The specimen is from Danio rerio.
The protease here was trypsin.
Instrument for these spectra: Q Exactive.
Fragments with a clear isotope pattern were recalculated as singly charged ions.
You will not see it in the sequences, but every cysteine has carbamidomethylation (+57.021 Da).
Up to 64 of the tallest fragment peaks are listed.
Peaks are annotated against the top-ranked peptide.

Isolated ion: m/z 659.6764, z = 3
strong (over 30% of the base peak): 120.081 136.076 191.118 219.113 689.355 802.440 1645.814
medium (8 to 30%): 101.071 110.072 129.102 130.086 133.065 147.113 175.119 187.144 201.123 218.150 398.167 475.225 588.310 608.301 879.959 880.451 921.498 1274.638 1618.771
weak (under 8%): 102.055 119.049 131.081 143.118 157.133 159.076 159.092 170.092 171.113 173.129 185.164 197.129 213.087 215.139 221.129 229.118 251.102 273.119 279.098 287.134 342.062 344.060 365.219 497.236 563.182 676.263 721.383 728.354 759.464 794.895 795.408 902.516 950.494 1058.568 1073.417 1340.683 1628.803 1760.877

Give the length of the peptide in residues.
18 residues.

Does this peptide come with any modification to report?
The answer is no.

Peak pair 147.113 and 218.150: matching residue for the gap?
They sit 71.037 apart, and that matches alanine (A) (residue mass 71.037).

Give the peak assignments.
147.11,y_1
218.15,y_2
365.22,y_3
608.30,y_5
721.38,y_6
921.50,y_8
1058.57,y_9
1274.64,y_11
794.90,y_14 2+
1645.81,y_15
879.96,y_16 2+
219.11,b_2
880.45,b_16 2+
129.10,y_1-H2O
130.09,y_1-NH3
201.12,y_2-NH3
1628.80,y_15-NH3
191.12,a_2
143.12,internal-IG-CO
171.11,internal-IG
273.12,internal-GSQ
101.07,immonium Q
102.06,immonium E
110.07,immonium H
120.08,immonium F

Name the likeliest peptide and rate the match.
* FAIGSQVSEHSIIQDFAK 0.99